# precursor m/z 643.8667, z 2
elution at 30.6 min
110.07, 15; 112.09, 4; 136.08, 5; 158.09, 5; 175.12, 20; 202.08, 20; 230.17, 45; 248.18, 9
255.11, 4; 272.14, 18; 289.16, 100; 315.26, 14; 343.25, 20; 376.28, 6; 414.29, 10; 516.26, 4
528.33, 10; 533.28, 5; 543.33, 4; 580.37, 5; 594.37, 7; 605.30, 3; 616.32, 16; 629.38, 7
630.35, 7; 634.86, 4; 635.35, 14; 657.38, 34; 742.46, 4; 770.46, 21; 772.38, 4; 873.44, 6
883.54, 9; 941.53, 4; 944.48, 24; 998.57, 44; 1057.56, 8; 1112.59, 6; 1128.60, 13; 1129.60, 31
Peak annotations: imm(R-NH3) 112.09 | y1-NH3 158.09 | y1 175.12 | tag ion 230.17 | y2-NH3 272.14 | y2 289.16 | a1 315.26 | b1 343.25 | b2 414.29 | b3 528.33 | a4 629.38 | y5 630.35 | parent-H2O^2+ 634.86 | parent-NH3^2+ 635.35 | b4 657.38 | a5 742.46 | b5 770.46 | y7 873.44 | b6 883.54 | y8 944.48 | b7 998.57
Top hit: [TMT6plex]-IANELLN[Deamidated]NR (confident, 99%)
Molecular formula: C52[13C]4H96N15[15N]O18 | Calculated monoisotopic mass: 1285.7193 Da | Intensity explained: 71% | Measured neutral mass: 1285.719 Da | Order not fixed by the main ion series: none

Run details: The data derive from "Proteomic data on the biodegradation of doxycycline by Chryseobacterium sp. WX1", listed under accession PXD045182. The specimen is from Chryseobacterium sp. P567. Sample conditions: strain: WX1; material: cells; time: 24 h; medium: doxycycline degradation medium. The digesting enzyme was trypsin. Instrument used: Orbitrap Exploris 480. Fragmentation used: HCD.